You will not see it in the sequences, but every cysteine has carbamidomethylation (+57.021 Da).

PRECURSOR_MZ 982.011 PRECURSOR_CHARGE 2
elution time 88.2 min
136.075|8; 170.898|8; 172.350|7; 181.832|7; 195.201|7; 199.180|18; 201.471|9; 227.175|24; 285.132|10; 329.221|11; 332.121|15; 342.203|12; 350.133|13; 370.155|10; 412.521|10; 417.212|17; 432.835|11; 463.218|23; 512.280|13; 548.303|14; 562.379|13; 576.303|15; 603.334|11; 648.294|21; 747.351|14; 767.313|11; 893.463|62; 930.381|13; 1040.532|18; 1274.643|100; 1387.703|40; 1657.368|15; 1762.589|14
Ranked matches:
- ILDSFISFFPHFHEVK | probable, 90%
Modifications: none | Elemental formula: C97H135N21O23 | Intensity explained: 59% | Backbone bonds with an ion: 7 of 15 | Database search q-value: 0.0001 | Protein: Polyamine aminopropyltransferase (speE, O25503) | Residues: 106-121 | Protein's organism: Helicobacter pylori | Observed mass: 1962.007 Da | Order not fixed by the main ion series: S4-F5, S7-F8, P10-F12, H13-K16
Fragment annotation:
| m/z | ion |
|---|---|
| 512.280 | y4 |
| 893.463 | y7 |
| 1040.532 | y8 |
| 1274.643 | y10 |
| 1387.703 | y11 |
| 227.175 | b2 |
| 342.203 | b3 |
| 576.303 | b5 |
| 199.180 | a2 |
| 285.132 | HF internal |
| 350.133 | DSF internal |
| 463.218 | LDSF internal |

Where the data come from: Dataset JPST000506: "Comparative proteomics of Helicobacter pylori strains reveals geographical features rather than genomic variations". Recorded for this sample: organism: Helicobacter pylori. Cleaved with trypsin.